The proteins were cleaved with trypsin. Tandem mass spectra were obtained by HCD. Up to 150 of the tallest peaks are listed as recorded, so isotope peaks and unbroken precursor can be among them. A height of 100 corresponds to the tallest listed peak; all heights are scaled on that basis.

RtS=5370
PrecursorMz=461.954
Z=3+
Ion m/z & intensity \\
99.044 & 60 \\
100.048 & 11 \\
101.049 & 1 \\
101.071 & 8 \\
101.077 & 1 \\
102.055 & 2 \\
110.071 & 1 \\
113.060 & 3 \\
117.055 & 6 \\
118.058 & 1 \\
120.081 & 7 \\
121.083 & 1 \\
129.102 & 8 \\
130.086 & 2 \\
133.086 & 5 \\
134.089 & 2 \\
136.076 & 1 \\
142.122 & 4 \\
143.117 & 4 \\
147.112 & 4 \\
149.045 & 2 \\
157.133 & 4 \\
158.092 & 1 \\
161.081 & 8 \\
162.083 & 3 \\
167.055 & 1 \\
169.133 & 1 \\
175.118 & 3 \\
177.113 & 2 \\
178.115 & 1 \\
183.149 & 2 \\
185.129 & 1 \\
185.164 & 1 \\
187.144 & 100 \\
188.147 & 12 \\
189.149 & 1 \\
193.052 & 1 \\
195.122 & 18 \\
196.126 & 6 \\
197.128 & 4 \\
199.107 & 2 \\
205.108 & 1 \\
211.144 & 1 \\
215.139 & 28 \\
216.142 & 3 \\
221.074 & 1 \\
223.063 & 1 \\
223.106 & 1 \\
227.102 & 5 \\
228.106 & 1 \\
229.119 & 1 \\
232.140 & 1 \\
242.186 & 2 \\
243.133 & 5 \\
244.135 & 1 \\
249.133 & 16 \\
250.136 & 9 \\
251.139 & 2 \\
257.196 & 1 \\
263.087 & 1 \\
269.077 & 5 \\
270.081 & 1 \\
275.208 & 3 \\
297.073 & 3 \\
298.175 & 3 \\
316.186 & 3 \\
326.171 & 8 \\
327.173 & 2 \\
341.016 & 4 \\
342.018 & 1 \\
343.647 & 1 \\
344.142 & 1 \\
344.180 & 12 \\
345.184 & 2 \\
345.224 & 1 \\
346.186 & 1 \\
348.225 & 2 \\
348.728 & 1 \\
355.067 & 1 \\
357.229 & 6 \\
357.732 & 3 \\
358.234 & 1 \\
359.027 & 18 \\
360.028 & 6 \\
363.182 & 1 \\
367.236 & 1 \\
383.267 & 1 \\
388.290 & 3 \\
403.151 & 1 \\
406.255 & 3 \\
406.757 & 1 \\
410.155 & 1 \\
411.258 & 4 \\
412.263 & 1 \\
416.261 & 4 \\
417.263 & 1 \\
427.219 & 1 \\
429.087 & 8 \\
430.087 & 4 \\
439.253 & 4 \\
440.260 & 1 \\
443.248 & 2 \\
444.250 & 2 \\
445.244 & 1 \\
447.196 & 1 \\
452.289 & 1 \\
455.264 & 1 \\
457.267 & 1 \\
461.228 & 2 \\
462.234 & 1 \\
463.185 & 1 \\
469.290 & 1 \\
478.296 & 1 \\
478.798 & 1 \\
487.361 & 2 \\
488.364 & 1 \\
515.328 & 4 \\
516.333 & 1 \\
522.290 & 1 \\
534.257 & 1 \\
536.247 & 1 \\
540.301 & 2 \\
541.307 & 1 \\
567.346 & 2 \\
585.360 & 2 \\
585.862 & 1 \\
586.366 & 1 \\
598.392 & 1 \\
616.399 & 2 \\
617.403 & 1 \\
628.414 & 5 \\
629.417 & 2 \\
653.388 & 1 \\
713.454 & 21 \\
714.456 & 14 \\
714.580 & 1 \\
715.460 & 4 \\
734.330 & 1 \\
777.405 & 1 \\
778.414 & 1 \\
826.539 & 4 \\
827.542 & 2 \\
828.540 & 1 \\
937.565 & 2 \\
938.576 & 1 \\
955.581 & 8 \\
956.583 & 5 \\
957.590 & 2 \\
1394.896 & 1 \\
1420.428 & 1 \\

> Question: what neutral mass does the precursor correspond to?
Subtract 1.00728 from the m/z and multiply the result by 3: 1382.840 Da.

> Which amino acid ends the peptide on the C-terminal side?
K = lysine.

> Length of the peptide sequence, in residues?
The peptide is 12 residues long.

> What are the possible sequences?
TITIEIPEVLKK - 0.99

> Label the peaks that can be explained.
m/z 147.112: y1+ +K
m/z 275.208: y2+ +K
m/z 388.290: y3+ +L
m/z 487.361: y4+ +V
m/z 616.399: y5+ +E
m/z 713.454: y6+ +P
m/z 357.229: y6++
m/z 826.539: y7+ +I
m/z 955.581: y8+ +E
m/z 478.296: y8++
m/z 585.360: y10++ +TI
m/z 215.139: b2+ +TI
m/z 316.186: b3+ +T
m/z 129.102: y1-H2O+
m/z 130.086: y1-NH3+
m/z 257.196: y2-H2O+
m/z 598.392: y5-H2O+
m/z 348.225: y6-H2O++
m/z 937.565: y8-H2O+
m/z 469.290: y8-H2O++
m/z 298.175: b3-H2O+
m/z 411.258: b4-H2O+
m/z 540.301: b5-H2O+
m/z 653.388: b6-H2O+
m/z 187.144: a2+
m/z 183.149: int. IP-CO
m/z 199.107: int. PE-CO
m/z 211.144: int. IP
m/z 227.102: int. PE
m/z 229.119: int. EV
m/z 242.186: int. LK
m/z 243.133: int. IE
m/z 326.171: int. PEV
m/z 344.180: int. TIE
m/z 439.253: int. IPEV
m/z 457.267: int. ITIE
m/z 567.346: int. PEVLK
m/z 102.055: immonium E
m/z 188.147: a2+ isotope
m/z 189.149: a2+ 2nd isotope
m/z 216.142: b2+ isotope
m/z 228.106: int. PE isotope
m/z 244.135: int. IE isotope
m/z 327.173: int. PEV isotope
m/z 345.184: int. TIE isotope
m/z 346.186: int. TIE 2nd isotope
m/z 348.728: y6-H2O++ isotope
m/z 357.732: y6++ isotope
m/z 358.234: y6++ 2nd isotope
m/z 412.263: b4-H2O+ isotope
m/z 440.260: int. IPEV isotope
m/z 478.798: y8++ isotope
m/z 488.364: y4+ isotope
m/z 541.307: b5-H2O+ isotope
m/z 585.862: y10++ isotope
m/z 586.366: y10++ 2nd isotope
m/z 617.403: y5+ isotope
m/z 714.456: y6+ isotope
m/z 715.460: y6+ 2nd isotope
m/z 827.542: y7+ isotope
m/z 828.540: y7+ 2nd isotope
m/z 938.576: y8-H2O+ isotope
m/z 956.583: y8+ isotope
m/z 957.590: y8+ 2nd isotope

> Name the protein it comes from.
MSL complex subunit 3 (MSL3, Q8N5Y2), residues 171 to 182.

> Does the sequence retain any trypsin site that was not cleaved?
1 left uncut: after K11.